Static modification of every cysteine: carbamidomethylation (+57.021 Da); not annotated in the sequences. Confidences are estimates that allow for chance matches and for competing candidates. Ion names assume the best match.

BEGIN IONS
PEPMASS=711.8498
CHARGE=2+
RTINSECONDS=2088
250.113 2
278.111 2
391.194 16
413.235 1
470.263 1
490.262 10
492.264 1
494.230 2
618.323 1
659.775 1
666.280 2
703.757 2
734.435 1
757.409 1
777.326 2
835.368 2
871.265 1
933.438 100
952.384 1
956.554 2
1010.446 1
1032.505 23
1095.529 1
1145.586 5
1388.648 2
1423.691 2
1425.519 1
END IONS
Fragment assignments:
- y(4), 494.230
- y(6), 666.280
- y(9), 933.438
- y(10), 1032.505
- y(11), 1145.586
- b(2), 278.111
- b(3), 391.194
- b(4), 490.262
- a(2), 250.113
What it could be:
1) NYIVPGLGDFGDR 0.90
Mods: none; Chemical formula: C64H95N17O20; Theoretical neutral mass: 1421.6939 Da; Explained intensity: 86%; Bond coverage: 5 of 12; From protein: uracil phosphoribosyltransferase (PDIGIT_LOCUS6367, A0A9W4UDF8); Protein positions: 227-239; Order not fixed by the main ion series: N1-Y2, P5-L7, G8-D9, F10-R13

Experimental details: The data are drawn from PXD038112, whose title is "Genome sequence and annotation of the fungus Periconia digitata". Sample: Periconia digitata. Sample conditions: strain: Y3 (CNCM I-4278); material: mycelium. Peptides were generated by digestion with trypsin. Instrument of acquisition: timsTOF Pro.